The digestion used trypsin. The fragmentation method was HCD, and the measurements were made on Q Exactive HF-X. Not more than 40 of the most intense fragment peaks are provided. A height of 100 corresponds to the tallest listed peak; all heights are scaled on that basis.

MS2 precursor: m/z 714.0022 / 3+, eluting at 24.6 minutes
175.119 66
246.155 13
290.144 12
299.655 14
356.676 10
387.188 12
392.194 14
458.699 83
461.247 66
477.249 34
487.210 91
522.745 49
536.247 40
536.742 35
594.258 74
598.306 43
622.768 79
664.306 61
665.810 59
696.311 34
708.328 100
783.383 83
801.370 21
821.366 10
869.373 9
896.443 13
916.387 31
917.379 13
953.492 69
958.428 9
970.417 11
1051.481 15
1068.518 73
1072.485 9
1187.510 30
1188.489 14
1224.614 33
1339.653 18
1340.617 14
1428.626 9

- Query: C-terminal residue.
  It is arginine (R).

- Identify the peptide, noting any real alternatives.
  RSYEQHN[Deamidated]GVDGLANHGQTR (99%)

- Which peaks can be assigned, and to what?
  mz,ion
175.119,y1
461.247,y4
598.306,y5
299.655,y5++
356.676,y6++
783.383,y7
392.194,y7++
953.492,y9
477.249,y9++
1068.518,y10
1224.614,y12
536.247,b4
664.306,b5
801.370,b6
916.387,b7
458.699,b7++
487.210,b8++
1072.485,b9
536.742,b9++
1187.510,b10
594.258,b10++
622.768,b11++
708.328,p-NH3+++

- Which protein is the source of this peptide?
  Metastasis associated 1 (Mta1, E9PX23), residues 583 to 601.